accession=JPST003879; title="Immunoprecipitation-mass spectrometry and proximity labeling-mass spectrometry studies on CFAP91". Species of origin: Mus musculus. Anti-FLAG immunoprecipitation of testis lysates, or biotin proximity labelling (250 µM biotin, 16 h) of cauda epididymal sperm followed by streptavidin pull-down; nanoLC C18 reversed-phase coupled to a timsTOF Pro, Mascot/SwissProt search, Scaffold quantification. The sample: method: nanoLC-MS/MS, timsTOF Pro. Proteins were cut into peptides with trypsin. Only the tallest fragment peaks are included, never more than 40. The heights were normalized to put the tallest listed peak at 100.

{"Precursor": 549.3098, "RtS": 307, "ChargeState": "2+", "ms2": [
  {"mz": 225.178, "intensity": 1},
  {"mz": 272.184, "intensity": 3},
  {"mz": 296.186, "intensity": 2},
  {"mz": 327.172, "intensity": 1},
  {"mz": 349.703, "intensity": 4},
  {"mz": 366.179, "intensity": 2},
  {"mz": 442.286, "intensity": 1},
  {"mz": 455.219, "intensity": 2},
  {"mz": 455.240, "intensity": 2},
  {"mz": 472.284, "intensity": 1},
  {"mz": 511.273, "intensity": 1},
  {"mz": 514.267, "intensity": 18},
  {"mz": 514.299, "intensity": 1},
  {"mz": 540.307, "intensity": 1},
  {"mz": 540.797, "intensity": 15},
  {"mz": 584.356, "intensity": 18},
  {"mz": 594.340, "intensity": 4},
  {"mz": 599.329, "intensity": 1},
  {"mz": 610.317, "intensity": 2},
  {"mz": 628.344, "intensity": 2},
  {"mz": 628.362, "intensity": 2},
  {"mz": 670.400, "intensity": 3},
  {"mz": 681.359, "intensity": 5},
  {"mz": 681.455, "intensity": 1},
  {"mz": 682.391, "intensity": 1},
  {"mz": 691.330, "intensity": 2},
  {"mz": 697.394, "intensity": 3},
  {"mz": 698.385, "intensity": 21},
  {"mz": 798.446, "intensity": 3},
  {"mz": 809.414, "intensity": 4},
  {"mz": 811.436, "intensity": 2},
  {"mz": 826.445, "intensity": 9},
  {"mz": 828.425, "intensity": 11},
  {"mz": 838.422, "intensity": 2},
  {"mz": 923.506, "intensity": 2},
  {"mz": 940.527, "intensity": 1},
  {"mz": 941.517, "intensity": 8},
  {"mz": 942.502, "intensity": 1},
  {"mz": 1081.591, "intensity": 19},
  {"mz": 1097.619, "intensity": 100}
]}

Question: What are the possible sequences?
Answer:
#1 RIEDLAQPR - secure, 99%

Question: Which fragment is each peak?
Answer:
- 349.703: b6^2
- 514.267: b4
- 540.307: p-H2O^2
- 540.797: p-NH3^2
- 584.356: y5
- 610.317: b5-NH3
- 681.359: b6-NH3
- 698.385: b6
- 809.414: b7-NH3
- 826.445: b7
- 828.425: y7
- 923.506: b8
- 941.517: y8
- 1097.619: p

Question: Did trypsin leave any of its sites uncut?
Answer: Missed cleavage count: 1; located after R1.

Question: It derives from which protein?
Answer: Sperm microtubule associated protein 2-like (Spmap2l, Q9DA15), residues 221 to 229.

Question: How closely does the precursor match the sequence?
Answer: Computed m/z 549.3067, giving +5.6 ppm error.

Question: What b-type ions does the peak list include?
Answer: b4, b6, b7 and b8.